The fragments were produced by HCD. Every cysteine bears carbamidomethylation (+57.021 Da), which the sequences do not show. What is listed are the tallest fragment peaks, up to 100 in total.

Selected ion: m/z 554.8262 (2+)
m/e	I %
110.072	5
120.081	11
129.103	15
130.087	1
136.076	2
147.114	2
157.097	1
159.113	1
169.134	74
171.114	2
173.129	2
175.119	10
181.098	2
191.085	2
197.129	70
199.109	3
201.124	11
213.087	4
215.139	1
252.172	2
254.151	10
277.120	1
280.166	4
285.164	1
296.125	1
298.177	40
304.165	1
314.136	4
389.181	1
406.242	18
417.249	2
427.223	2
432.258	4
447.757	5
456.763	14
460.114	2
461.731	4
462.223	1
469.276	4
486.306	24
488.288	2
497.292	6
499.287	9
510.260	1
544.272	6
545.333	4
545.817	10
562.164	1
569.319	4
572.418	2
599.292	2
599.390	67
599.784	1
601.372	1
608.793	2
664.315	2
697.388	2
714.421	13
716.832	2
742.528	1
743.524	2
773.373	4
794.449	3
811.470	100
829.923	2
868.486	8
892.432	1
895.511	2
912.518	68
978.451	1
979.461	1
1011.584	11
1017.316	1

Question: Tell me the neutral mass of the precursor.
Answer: Result 1107.638 Da; calc: (m/z − 1.00728) × 2.

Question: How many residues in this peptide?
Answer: 10 residues long.

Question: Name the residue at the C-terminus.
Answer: R = arginine.

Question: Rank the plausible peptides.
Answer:
- PVTPDLPTLR 99%

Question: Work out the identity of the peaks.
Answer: y1 (175.119), y4 (486.306), y5 (599.390), y6 (714.421), y7 (811.470), y7 2+ (406.242), y8 (912.518), y8 2+ (456.763), y9 (1011.584), b2 (197.129), b3 (298.177), b5 (510.260), y4-NH3 (469.276), y6-NH3 (697.388), y7-NH3 (794.449), y8-H2O 2+ (447.757), y9-H2O 2+ (497.292), b3-H2O (280.166), a2 (169.134), p-H2O 2+ (545.817), int TP-CO (171.114), int VT-CO (173.129), int TP-H2O (181.098), int TP (199.109), int VT (201.124), int PD (213.087), int TL (215.139), int TPD-H2O (296.125), int TPD (314.136), int TPDL (427.223)

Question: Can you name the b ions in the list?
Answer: b2, b3 and b5.

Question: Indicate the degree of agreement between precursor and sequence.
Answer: We calculate m/z 554.8217, so the error is +8.1 ppm.

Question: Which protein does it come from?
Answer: Probable methyltransferase-like protein 25 (METTL25, Q8N6Q8), residues 8 to 17.

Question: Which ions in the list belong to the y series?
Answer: y1, y4, y5, y6, y7, y8 and y9.